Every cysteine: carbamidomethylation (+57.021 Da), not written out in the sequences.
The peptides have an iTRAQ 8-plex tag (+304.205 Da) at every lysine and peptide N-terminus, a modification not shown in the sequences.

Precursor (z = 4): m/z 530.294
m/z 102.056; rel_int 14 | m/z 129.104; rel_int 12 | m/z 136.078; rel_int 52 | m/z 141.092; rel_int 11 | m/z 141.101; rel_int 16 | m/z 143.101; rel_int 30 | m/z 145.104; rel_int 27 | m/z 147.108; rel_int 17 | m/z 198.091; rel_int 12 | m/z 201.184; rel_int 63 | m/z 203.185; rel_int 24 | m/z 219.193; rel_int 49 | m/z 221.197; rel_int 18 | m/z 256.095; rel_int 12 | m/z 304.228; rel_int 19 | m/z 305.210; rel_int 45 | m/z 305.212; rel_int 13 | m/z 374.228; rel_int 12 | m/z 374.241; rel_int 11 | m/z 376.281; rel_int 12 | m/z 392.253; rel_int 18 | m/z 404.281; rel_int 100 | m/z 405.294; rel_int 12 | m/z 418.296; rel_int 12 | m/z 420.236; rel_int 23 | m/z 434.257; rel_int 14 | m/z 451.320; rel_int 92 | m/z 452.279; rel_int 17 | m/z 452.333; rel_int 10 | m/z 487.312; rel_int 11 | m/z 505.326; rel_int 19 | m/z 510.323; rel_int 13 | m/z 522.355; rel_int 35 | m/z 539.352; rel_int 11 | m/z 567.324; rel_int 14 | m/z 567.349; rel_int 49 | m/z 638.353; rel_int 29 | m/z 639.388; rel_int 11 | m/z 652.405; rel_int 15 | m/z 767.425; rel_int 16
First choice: VYAEEGSAVLDSAAK, strong, 90%
Elemental formula: C79[13C]14H152N22[15N]2O31; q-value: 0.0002; Observed mass: 2117.147 Da; Stretches of unproven order: A3-E4, E5-A13
Annotation: imm(E) 102.056, imm(Y) 136.078, cleaved tag 305.212, a1 376.281, b1 404.281, y1 451.320, y2-17 505.326, y2 522.355, a2 539.352, b2 567.349, b4 767.425

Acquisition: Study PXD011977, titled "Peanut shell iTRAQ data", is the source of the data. Organism(s): Arachis hypogaea. Recorded for this sample: run type: fraction series; material: shell; extract: high-pH reversed-phase peptide fraction; itraq channels: mixed treatment conditions. Digestion enzyme: trypsin. Measured on TripleTOF 5600.